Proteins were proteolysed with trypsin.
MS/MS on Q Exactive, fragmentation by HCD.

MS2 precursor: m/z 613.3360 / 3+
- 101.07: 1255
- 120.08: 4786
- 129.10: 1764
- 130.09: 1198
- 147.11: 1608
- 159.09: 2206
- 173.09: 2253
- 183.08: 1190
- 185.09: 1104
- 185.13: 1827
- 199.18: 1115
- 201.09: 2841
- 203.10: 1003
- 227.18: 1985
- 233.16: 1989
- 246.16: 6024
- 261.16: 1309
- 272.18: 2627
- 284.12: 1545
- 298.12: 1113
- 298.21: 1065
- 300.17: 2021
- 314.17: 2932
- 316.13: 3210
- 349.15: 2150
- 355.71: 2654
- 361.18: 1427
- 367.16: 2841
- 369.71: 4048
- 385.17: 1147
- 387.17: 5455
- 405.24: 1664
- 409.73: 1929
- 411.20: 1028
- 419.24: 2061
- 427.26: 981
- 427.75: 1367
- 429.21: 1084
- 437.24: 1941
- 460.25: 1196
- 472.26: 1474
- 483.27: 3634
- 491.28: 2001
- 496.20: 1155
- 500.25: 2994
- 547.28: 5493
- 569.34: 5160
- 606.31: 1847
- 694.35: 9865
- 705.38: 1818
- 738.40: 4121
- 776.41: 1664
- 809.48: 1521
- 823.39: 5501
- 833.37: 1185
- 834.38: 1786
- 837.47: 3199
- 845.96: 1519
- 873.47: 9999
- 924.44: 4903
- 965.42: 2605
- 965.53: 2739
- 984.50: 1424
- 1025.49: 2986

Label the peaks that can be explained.
873.47	y9
120.08	Imm-F
738.40	b6
369.71	b6++
483.27	b8++
837.47	b7
965.53	b8
419.24	b7++
491.28	y5
437.24	y9++
606.31	y6
705.38	y7
129.10	y1-H2O
776.41	y8
147.11	y1
809.48	a7
845.96	y16++
984.50	y10-NH3
101.07	Imm-Q
130.09	y1-NH3

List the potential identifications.
FPTRVHVQPAVDTSGVK (prob. 0.99)
Further peaks fit a co-eluting peptide: EATTEFSVDAR, 2+, precursor 613.29. Ions: b2 201.09, y2 246.16, y3 361.18, y4 460.25, y5 547.28, y6 694.35, y7 823.39, y8 924.44, y9 1025.49